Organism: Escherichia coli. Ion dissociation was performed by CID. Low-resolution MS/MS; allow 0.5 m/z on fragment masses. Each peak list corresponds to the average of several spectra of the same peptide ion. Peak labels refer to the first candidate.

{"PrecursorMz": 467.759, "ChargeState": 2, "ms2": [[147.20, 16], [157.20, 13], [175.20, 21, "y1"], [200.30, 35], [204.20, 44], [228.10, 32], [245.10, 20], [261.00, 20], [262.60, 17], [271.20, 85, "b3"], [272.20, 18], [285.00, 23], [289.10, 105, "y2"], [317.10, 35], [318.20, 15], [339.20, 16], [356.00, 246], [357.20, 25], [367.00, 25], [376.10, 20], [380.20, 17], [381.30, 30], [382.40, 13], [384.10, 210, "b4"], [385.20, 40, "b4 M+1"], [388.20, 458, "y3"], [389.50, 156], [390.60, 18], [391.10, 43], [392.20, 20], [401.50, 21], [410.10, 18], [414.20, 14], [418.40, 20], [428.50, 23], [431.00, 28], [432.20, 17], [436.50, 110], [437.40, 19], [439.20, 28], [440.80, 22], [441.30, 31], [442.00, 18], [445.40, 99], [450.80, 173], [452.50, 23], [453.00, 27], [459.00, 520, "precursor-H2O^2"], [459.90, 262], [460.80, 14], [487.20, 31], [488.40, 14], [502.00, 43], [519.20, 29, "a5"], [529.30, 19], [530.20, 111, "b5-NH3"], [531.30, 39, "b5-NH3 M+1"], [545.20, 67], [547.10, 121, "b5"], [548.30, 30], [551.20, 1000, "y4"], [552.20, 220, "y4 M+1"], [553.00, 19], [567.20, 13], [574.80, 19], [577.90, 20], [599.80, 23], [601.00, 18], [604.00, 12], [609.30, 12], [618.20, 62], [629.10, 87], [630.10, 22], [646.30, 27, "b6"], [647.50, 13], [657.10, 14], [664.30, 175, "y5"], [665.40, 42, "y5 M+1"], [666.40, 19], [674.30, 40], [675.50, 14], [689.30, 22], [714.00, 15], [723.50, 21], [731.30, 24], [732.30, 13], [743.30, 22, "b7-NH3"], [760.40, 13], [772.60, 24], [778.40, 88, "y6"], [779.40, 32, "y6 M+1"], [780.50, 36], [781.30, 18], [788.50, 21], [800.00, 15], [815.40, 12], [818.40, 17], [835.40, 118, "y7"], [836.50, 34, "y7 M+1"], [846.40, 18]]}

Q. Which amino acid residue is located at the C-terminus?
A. Arginine, i.e. R.

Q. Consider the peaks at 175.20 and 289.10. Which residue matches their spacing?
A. The difference is 113.90, which corresponds to asparagine (N), residue mass 114.04.

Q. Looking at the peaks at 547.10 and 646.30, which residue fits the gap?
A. Observed difference: 99.20. Matching residue: valine (V). Residue mass: 99.07.

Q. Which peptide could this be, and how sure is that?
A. VGNLYVNR (firm, 99%)

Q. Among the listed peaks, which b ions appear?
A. b3, b4, b5 and b6.